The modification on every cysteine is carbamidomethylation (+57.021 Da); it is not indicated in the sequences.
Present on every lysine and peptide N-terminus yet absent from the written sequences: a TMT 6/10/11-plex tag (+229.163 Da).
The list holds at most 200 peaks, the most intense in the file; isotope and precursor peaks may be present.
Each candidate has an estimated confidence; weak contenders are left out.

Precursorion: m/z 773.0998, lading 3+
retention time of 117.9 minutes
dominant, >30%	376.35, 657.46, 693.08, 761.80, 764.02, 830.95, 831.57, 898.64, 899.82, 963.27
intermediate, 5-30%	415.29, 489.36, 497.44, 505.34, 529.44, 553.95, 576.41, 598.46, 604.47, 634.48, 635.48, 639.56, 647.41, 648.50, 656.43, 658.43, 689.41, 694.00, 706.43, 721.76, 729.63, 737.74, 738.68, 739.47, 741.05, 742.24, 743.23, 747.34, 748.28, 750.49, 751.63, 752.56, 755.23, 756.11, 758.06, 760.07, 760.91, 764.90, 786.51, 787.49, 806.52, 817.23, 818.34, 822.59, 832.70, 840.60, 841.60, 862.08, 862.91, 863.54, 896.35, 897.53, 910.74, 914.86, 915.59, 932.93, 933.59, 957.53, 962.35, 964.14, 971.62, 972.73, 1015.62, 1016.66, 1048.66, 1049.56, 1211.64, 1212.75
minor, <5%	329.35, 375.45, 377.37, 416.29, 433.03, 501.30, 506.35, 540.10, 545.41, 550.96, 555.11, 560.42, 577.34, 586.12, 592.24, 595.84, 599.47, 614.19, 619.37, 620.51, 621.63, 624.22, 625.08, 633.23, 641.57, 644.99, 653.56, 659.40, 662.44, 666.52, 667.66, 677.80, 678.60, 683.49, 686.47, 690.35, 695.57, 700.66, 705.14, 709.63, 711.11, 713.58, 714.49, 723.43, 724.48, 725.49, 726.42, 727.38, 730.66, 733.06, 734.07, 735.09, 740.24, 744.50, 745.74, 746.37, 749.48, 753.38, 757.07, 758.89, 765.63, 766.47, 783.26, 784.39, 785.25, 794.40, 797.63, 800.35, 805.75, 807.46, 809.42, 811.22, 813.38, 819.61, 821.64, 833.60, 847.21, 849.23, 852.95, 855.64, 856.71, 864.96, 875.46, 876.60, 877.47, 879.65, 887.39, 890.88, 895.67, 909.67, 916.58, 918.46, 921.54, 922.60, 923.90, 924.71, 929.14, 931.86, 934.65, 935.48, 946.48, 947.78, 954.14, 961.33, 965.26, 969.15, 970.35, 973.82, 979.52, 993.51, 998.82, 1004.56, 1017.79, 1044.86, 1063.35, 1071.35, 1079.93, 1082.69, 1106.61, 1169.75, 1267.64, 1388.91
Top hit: DLAHVVEIYDFEPALK
ID confidence: 0.99
Modified residues: only the fixed ones
Monoisotopic mass: 2316.2771 Da
Protein: R3H and coiled-coil domain-containing protein 1 (R3HCC1, Q9Y3T6)
Location: 315-330
Protein's organism: Homo sapiens
Precursor neutral mass: 2316.278 Da
Order taken from the database: D1-E7
Peak annotations: 376.35 (y1) | 377.37 (y1 isotope) | 489.36 (y2) | 497.44 (b7++) | 553.95 (b8++) | 560.42 (y3) | 635.48 (b9++) | 657.46 (y4) | 658.43 (y4 isotope) | 693.08 (b10++) | 747.34 (b5-H2O) | 748.28 (b5-H2O isotope) | 786.51 (y5) | 787.49 (y5 isotope) | 830.95 (b12++) | 933.59 (y6) | 934.65 (y6 isotope) | 971.62 (b15++) | 993.51 (b7) | 1048.66 (y7) | 1049.56 (y7 isotope) | 1106.61 (b8) | 1211.64 (y8) | 1212.75 (y8 isotope)

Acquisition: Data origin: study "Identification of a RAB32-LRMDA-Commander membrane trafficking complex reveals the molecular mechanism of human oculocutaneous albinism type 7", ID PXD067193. This sample is of Homo sapiens origin. Recorded for this sample: material: GFP-trap pulldown from cultured cells; treatment: GFP-trap pull-down; method: TMT 10plex, high-pH fractionated, SPS-MS3, Proteome Discoverer result file. Enzymatic digestion was performed using trypsin. Fragmentation = CID. Fragment masses are of low resolution, good to about 0.5 m/z.